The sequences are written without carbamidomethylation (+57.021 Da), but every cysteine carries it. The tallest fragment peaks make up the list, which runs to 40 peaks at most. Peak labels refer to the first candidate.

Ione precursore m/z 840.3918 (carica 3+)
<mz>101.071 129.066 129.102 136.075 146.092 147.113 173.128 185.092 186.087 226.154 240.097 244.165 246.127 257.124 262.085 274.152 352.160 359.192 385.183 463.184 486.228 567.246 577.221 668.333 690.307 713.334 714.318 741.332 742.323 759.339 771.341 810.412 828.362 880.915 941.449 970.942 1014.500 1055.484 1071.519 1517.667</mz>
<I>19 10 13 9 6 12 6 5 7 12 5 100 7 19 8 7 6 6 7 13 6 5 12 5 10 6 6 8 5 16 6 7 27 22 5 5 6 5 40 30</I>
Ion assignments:
- 101.07: a2+
- 129.07: b2+
- 129.10: y1-H2O+
- 136.08: immonium Y
- 147.11: y1+
- 185.09: PS internal
- 186.09: GQ internal
- 226.15: y2-H2O+
- 240.10: b3-NH3+
- 244.17: y2+
- 257.12: b3+
- 262.09: TC internal
- 352.16: HVD internal
- 359.19: y3+
- 385.18: b4+
- 463.18: PSYD internal
- 486.23: b5+
- 577.22: PSYDN internal
- 690.31: PSYDNI internal
- 741.33: b7-H2O+
- 742.32: b7-NH3+
- 759.34: b7+
- 810.41: y7+
- 880.92: y16++
- 1014.50: y9+
- 1071.52: y10+
Peptide: AGQQTCIPSYDNIGGFSQHVDPK, very strong
PTMs: only the fixed ones | Chemical formula: C108H163N31O37S | Calculated monoisotopic mass: 2518.1547 Da | Intensity explained: 75% | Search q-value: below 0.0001 | Protein match: Lactase/phlorizin hydrolase (Lct, F8VPT3) | Residues whose order the peaks leave open: A1-G2, C6-I7, P8-I13, G15-F16, S17-V20

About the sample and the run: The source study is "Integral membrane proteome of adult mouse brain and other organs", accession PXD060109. Sampled organism(s): Mus musculus. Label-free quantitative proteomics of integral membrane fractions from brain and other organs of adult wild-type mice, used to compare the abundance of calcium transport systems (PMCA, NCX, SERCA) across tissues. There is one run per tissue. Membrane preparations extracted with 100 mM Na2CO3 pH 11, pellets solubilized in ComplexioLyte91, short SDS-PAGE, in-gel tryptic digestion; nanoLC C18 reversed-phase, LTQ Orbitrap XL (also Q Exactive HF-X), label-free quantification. Enzyme used for proteolysis: trypsin.